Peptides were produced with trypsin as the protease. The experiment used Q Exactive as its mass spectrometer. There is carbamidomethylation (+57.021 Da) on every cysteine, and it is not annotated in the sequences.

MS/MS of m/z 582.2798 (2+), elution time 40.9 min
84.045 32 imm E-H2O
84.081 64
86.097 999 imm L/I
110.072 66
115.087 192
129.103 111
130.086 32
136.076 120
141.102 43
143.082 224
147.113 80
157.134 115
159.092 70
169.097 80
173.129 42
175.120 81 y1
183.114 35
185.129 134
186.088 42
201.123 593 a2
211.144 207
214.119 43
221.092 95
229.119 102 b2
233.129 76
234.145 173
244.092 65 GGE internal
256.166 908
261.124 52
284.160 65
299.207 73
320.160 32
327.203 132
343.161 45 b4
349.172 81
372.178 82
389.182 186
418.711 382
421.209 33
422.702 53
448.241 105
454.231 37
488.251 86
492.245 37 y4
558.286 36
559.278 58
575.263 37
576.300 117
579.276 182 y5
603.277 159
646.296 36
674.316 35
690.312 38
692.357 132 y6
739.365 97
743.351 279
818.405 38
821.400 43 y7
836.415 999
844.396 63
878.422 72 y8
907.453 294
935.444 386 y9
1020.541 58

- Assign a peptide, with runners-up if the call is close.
  DLGGELSETSR
Confidence: 99%
Runners-up: -
Another precursor seems to contribute: AALAPYQVDSK/2 at m/z 581.81, with b2 143.082, y1 147.113, y2 234.145, b3 256.166, b4 327.203, y3 349.172, y4 448.241, y5 576.300, y6 739.365, y7 836.415, y8 907.453, y9 1020.541